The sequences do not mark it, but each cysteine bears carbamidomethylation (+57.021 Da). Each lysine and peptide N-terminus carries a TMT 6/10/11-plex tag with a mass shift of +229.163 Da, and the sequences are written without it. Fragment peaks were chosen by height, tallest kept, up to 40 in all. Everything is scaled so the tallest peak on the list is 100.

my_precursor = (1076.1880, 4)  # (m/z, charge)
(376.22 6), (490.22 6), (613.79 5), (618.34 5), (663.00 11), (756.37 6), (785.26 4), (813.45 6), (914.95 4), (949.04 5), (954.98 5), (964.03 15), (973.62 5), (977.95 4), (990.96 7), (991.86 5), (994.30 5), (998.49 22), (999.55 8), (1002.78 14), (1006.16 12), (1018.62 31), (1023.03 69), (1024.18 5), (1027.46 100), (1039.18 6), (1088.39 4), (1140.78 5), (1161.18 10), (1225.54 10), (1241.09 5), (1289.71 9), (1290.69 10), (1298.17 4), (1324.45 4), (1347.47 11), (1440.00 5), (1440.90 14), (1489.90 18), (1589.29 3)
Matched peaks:
376.22,y1 +K
490.22,y2 +N
618.34,y3 +Q
785.26,y4 +S[+79.9663]
1324.45,y8
663.00,y8++
973.62,b6
1088.39,b7 +D
964.03,b12++
1161.18,b15++ +S[+79.9663]IN
1225.54,b16++ +E
1289.71,b17++ +E
1347.47,b18++ +N
1440.00,b20++ +GE
1489.90,b21++ +V
613.79,y8-H3PO4++
756.37,y11-H3PO4++
813.45,y12-H3PO4++
977.95,y20-H3PO4+++
914.95,b12-H3PO4++
998.49,b13-H3PO4++
1241.09,b17-H3PO4++
1298.17,b18-H3PO4++
1440.90,b21-H3PO4++
Putative IDs:
* EQPEMEDANS[+79.9663]EKS[+79.9663]INEENGEVS[+79.9663]EDQS[+79.9663]QNK (confidence 85%)
* another sequence or form (confidence 15%)
Modifications: phosphorylation on S10, phosphorylation on S13, phosphorylation on S22 and phosphorylation on S26; Precursor mass error: -1.4 ppm; From protein: Serine/threonine-protein kinase PRP4 homolog (PRP4K, Q13523); Position in protein: 11-39; Protein's organism: Homo sapiens

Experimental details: Species sampled: Homo sapiens. Conditions of this sample: strain: HEK293T; material: cells; extract: phosphopeptide enrichment (Fe-NTA); fraction: 1. Digestion protease: trypsin. The measurements used Orbitrap Fusion Lumos as the mass spectrometer and CID for fragmentation. The fragment scans are low resolution (about ±0.5 m/z).